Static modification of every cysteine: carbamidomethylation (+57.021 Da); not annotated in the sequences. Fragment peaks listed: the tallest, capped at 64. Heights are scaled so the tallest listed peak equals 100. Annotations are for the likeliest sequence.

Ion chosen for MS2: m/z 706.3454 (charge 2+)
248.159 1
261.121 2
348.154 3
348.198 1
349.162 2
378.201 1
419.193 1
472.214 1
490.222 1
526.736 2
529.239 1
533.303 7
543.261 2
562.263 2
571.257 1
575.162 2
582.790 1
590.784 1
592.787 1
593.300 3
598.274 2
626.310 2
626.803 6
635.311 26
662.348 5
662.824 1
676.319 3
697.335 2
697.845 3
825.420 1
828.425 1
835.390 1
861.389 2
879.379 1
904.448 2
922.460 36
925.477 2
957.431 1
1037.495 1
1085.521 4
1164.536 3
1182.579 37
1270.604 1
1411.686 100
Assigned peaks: 1411.686: parent | 1182.579: y(9) | 922.460: y(7) | 635.311: y(10)^2 | 533.303: y(4) | 626.803: y(10)-NH3^2 | 662.348: y(5) | 1085.521: y(8) | 348.154: SPY internal | 697.845: parent-NH3^2 | 1164.536: b(10) | 697.335: parent-H2O^2 | 904.448: y(7)-H2O | 626.310: y(10)-H2O^2 | 543.261: y(8)^2 | 861.389: b(8)-H2O | 261.121: PY internal | 582.790: y(9)-H2O^2 | 248.159: y(2) | 879.379: b(8) | 419.193: ASPY internal | 825.420: y(6) | 472.214: b(5)-H2O | 490.222: b(5)
Putative IDs:
* AASPYPYERETK [high]
Mods: none; Formula: C63H94N16O21; Error: -1.2 ppm; Matched intensity: 89%; Bonds covered: 8 of 11; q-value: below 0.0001; Protein match: SusC-like TonB-dependent receptor (Fjoh_0403, A5FMY7)

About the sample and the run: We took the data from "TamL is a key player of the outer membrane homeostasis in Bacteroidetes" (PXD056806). The origin of the sample is Flavobacterium johnsoniae. Experimental condition: medium: CYE medium. The peptides come from proteins digested with trypsin. MS instrument: timsTOF Pro.